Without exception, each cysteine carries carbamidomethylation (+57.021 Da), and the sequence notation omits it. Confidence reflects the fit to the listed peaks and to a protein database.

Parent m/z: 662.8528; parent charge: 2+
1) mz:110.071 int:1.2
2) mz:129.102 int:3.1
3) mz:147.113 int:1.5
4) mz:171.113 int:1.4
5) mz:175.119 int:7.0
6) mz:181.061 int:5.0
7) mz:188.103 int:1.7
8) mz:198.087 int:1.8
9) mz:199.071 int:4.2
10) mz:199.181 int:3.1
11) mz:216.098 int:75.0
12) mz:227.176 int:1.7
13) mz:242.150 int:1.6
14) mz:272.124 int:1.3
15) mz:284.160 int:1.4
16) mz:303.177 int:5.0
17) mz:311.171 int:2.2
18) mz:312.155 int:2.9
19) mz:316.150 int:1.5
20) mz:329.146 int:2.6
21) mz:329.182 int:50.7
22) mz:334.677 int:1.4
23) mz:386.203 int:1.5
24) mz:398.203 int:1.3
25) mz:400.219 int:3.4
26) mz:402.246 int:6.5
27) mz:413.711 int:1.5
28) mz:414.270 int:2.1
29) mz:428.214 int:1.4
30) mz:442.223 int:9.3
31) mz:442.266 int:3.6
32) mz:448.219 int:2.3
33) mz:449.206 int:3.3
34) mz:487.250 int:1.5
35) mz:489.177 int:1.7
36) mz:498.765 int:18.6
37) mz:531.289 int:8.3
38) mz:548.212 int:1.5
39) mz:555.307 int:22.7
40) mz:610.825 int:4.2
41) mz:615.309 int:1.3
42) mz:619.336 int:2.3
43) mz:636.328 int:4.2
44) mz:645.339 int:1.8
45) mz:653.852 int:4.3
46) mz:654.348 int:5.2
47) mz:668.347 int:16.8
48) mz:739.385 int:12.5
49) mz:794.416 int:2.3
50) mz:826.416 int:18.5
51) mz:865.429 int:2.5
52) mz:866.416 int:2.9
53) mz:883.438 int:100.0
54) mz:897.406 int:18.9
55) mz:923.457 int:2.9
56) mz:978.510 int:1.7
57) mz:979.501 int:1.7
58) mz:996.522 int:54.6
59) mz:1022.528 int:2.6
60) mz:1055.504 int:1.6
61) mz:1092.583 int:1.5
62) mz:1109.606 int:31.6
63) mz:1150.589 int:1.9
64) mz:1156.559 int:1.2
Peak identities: y1 +R = 175.119, y2 +Q = 303.177, y3 +V = 402.246, y4 +E = 531.289, y5 +H = 668.347, y6 +A = 739.385, y7 +S = 826.416, y7++ = 413.711, y8 +G = 883.438, y8++ = 442.223, y9 +L = 996.522, y9++ = 498.765, y10 +L = 1109.606, y10++ = 555.307, y11++ +Q = 619.336, b2 +SQ = 216.098, b3 +L = 329.182, b4 +L = 442.266, b8 = 794.416, b9 +E = 923.457, b10 +V = 1022.528, b11 +Q = 1150.589, y8-H2O = 865.429, y8-NH3 = 866.416, y9-H2O = 978.510, y9-NH3 = 979.501, y10-NH3 = 1092.583, y11-NH3++ = 610.825, b2-H2O = 198.087, b2-NH3 = 199.071, b3-H2O = 311.171, b3-NH3 = 312.155, a2 = 188.103, a4 = 414.270, parent-H2O++ = 653.852, int. LG = 171.113, int. LL-CO = 199.181, int. LL = 227.176, int. QL = 242.150, immonium H = 110.071, parent-H2O++ M+1 = 654.348
Candidates:
1. SQLLGSAHEVQR	very strong
Precursor error: +1.2 ppm; Explained intensity: 89%; Cleavages seen: 11 of 11; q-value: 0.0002; Protein match: Spectrin alpha chain, non-erythrocytic 1 (SPTAN1, Q13813); Taxon: Homo sapiens; Precursor neutral mass: 1323.691 Da

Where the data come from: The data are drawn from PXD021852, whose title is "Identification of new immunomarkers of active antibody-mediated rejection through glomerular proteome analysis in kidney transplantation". The sample is from Homo sapiens. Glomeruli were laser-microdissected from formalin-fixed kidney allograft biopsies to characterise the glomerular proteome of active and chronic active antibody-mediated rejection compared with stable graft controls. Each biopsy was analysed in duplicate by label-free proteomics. Sample details: material: laser-microdissected glomeruli from FFPE kidney allograft biopsy. Digestion: trypsin. Instrument of acquisition: Orbitrap Fusion Lumos.